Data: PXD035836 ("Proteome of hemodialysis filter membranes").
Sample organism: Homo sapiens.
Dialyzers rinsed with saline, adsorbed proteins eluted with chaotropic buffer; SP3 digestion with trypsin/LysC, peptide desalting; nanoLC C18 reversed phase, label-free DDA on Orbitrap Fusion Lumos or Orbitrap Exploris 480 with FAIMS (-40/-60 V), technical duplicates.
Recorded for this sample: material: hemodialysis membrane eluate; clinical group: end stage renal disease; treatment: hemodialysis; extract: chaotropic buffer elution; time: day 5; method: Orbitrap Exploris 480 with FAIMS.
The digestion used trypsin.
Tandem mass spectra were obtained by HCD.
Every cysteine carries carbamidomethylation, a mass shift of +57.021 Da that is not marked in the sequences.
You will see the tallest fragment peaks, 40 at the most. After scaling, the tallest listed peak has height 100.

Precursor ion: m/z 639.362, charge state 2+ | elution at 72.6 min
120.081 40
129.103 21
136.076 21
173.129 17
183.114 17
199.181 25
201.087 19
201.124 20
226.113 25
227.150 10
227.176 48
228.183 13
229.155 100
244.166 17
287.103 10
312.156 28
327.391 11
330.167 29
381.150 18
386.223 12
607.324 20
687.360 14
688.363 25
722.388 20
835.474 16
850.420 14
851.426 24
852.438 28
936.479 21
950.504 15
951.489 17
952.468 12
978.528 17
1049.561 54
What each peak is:
173.13	a2
183.11	b2-H2O
201.12	b2
229.16	y2
312.16	b3-H2O
330.17	b3
381.15	DHGA internal
722.39	y7
835.47	y8
978.53	b9
1049.56	b10
Interpretation: ISEILLDHGAPI
Match confidence: 0.99
Could also be: -
Modified residues: none
Formula: C58H96N14O18
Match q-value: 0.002
Measured neutral mass: 1276.709 Da
Specificity: one end was not made by the enzyme
Order not shown by the fragments: I1-S2, L6-G9, P11-I12